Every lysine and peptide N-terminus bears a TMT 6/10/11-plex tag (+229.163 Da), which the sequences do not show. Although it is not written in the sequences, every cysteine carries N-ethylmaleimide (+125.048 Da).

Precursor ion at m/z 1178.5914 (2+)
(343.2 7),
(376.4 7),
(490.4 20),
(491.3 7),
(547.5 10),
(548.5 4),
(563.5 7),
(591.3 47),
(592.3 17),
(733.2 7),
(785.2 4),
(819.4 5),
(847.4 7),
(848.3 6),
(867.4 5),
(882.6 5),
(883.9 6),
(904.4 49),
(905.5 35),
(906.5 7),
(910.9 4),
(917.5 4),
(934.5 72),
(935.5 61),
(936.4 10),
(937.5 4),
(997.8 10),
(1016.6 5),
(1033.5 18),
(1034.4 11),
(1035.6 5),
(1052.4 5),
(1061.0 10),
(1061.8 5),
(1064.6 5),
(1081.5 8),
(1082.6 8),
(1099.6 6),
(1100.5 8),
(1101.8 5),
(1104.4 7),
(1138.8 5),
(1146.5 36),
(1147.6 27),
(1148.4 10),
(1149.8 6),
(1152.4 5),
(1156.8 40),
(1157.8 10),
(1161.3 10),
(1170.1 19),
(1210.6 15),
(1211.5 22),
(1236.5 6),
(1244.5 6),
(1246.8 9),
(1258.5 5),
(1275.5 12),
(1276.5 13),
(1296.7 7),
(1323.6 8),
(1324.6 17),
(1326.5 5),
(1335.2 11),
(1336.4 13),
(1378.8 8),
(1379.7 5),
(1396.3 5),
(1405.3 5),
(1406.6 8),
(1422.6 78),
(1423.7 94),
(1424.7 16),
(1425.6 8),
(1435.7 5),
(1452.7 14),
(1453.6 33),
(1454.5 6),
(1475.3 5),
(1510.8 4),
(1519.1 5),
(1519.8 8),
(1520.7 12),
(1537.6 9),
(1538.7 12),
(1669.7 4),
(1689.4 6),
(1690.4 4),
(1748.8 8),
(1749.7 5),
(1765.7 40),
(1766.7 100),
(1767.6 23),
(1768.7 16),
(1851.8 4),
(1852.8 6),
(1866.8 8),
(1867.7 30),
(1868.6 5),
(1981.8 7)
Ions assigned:
- y1 +K, 376.4
- y3 +CE, 733.2
- y4 +N, 847.4
- y5 +G, 904.4
- y6 +E, 1033.5
- y7 +I, 1146.5
- y8 +E, 1275.5
- y9 +F, 1422.6
- y10 +D, 1537.6
- y12 +PM, 1765.7
- y13 +T, 1866.8
- b1 +L, 343.2
- b2 +F, 490.4
- b3 +T, 591.3
- b5 +PM, 819.4
- b6 +D, 934.5
- b7 +F, 1081.5
- b8 +E, 1210.6
- b9 +I, 1323.6
- b10 +E, 1452.7
- b13 +GNC, 1851.8
- y8-NH3, 1258.5
- y10-NH3, 1520.7
- y12-NH3, 1748.8
- b6-NH3, 917.5
- b10-NH3, 1435.7
- b2 iso1, 491.3
- b3 iso1, 592.3
- y5 iso1, 905.5
- y6 iso1, 1034.4
- y7 iso1, 1147.6
- y12-NH3 iso1, 1749.7
- b13 iso1, 1852.8
Top candidate: LFTPMDFEIEGNCEK (prob. 0.99)
PTMs: only the fixed ones | Elemental formula: C100[13C]8H164N20[15N]2O32S2 | Precursor mass error: +6.4 ppm | Matched intensity: 42% | Backbone bonds with an ion: 13 of 14 | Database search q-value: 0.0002 | Protein: Nuclear autoantigen Sp-100 (Sp100, O35892) | Location: 420-434 | Species: Mus musculus

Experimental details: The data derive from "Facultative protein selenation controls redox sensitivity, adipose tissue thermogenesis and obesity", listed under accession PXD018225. Species of origin: Mus musculus. The digest was prepared with trypsin. Precursors were fragmented using CID; instrument: LTQ Orbitrap Velos. Fragments were measured at unit resolution, so match them within 0.5 m/z.